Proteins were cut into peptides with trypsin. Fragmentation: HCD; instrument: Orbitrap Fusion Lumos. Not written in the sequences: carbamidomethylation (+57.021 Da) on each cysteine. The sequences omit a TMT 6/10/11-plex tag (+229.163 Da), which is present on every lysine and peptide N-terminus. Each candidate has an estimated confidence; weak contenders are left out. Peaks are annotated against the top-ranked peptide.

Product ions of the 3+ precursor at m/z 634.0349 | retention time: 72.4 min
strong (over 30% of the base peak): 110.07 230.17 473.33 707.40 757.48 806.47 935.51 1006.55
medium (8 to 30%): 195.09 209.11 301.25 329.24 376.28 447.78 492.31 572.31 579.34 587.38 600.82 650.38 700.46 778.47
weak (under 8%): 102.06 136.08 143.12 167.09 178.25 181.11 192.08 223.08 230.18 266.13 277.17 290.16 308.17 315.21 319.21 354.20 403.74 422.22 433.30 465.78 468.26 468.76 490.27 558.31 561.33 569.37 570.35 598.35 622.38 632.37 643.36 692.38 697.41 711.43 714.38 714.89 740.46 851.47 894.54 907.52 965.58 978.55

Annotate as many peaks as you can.
  376.28 y1
  473.33 y2
  587.38 y3
  700.46 y4
  757.48 y5
  894.54 y6
  447.78 y6^2
  965.58 y7
  329.24 b1
  492.31 b2
  579.34 b3
  650.38 b4
  707.40 b5
  806.47 b6
  935.51 b7
  1006.55 b8
  572.31 b9^2
  600.82 b10^2
  714.38 b12^2
  569.37 y3-H2O
  570.35 y3-NH3
  740.46 y5-NH3
  561.33 b3-H2O
  632.37 b4-H2O
  301.25 a1
  622.38 a4
  778.47 a6
  907.52 a7
  978.55 a8
  167.09 int. HG-CO
  181.11 int. AH-CO
  195.09 int. HG
  209.11 int. AH
  266.13 int. AHG
  308.17 int. HGL
  422.22 int. HGLN
  102.06 immonium E
  110.07 immonium H
  136.08 immonium Y
  230.17 whole tag
  714.89 b12^2 isotope

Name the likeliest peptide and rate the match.
VYSAGVEAHGLNPK
Confidence in the match: confident, 99%
Next best: -